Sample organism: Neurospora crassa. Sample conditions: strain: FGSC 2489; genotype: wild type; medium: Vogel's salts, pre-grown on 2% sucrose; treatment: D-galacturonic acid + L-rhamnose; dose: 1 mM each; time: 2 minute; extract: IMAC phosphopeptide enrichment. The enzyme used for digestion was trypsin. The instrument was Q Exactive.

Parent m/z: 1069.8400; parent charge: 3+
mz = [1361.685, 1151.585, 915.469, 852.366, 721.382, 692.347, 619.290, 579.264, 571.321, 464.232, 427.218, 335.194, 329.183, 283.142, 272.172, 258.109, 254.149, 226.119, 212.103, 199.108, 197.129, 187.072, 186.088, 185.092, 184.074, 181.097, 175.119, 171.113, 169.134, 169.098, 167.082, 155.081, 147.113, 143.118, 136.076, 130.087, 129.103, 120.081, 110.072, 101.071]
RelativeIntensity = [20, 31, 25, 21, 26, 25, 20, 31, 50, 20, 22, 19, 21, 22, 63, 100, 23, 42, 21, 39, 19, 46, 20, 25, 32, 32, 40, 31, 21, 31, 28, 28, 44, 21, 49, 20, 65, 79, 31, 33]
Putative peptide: GM[+15.9949]TYTIDALLGQNS[+79.9663]PTPSISGTTLLDESTK
Conf.: 15%
Other contenders: GM[+15.9949]TYTIDALLGQNSPT[+79.9663]PSISGTTLLDESTK [15%]; GM[+15.9949]TY[+79.9663]TIDALLGQNSPTPSISGTTLLDESTK [10%]; GM[+15.9949]TYTIDALLGQNSPTPS[+79.9663]ISGTTLLDESTK [10%]
Assignments for the leading candidate: y1-H2O 129.103, imm(Y) 136.076, y1 147.113, imm(Q) 101.071, y5 579.264, y11 1151.585, y18-H3PO4++ 915.469, y6 692.347, y4 464.232, y1-NH3 130.087, y3 335.194